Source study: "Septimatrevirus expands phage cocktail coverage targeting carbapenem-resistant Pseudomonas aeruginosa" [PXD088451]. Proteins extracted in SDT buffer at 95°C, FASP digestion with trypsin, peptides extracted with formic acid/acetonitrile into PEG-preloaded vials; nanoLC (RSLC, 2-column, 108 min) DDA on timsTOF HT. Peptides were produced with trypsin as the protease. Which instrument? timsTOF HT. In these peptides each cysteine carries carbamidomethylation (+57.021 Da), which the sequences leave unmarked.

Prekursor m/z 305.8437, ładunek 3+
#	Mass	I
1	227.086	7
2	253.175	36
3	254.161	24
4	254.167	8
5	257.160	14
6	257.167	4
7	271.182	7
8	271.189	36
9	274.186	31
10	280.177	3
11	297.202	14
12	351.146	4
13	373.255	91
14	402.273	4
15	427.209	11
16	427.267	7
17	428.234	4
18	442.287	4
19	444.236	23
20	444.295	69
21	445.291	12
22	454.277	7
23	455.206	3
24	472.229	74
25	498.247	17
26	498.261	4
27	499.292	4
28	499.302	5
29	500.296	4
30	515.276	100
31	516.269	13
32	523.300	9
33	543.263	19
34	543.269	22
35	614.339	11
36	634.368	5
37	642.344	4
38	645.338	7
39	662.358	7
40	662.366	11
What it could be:
  RPW(diox)AVVR - 0.90
Modifications: dioxidation on W3
Formula: C41H66N14O10
Calculated monoisotopic mass: 914.5086 Da
Error: +0.7 ppm
Source protein: Capsid and scaffold protein (A0A6M4B771)
Residues: 372-378
Matched peaks:
b2 254.16
y2-NH3 257.16
y2 274.19
y3 373.26
y4-NH3 427.27
a3 444.24
y4 444.30
b3-NH3 455.21
b3 472.23
a4 515.28
b4 543.27
a5 614.34
b5 642.34
y5-NH3 645.34
y5 662.37